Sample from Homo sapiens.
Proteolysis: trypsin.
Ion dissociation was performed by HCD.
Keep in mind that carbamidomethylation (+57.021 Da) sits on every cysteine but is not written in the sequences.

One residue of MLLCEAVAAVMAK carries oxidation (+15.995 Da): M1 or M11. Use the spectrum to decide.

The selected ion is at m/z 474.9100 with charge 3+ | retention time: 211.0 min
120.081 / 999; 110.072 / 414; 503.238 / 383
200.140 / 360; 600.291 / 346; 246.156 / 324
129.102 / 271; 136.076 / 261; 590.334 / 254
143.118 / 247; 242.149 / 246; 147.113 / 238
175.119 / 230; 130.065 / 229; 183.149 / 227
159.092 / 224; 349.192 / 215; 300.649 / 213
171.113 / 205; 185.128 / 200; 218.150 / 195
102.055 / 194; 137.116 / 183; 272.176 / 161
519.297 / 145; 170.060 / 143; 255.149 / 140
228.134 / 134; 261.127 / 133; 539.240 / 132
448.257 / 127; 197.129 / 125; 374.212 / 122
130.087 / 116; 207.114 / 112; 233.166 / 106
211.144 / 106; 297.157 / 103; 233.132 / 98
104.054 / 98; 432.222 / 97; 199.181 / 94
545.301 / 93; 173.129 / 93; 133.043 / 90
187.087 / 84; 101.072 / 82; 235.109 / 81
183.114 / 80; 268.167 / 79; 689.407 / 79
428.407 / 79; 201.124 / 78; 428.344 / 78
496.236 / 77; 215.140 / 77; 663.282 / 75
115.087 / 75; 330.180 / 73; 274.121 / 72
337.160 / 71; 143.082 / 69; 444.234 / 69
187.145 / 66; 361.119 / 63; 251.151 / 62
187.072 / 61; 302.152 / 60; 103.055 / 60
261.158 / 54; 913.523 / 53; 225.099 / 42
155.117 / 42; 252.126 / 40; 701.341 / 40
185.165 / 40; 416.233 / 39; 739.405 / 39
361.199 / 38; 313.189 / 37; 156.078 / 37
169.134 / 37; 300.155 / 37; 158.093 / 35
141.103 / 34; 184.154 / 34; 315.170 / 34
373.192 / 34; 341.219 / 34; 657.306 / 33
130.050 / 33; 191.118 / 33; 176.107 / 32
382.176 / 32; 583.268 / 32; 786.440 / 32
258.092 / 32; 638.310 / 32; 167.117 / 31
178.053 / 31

With the modification on M1 there is a fit to y3 at 349.192, y5 at 519.297 and y6 at 590.334; with it on M11 there is not. Site: M1. Peptide: M(ox)LLCEAVAAVMAK.

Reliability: 0.99
Fragment assignments:
147.113,y1
218.150,y2
349.192,y3
448.257,y4
519.297,y5
590.334,y6
689.407,y7
261.127,b2
374.212,b3
663.282,b5
129.102,y1-H2O
130.087,y1-NH3
200.140,y2-H2O
201.124,y2-NH3
197.129,b2-CH4SO
233.132,a2
102.055,imm(E)
104.054,imm(M)
133.043,imm(C(cam))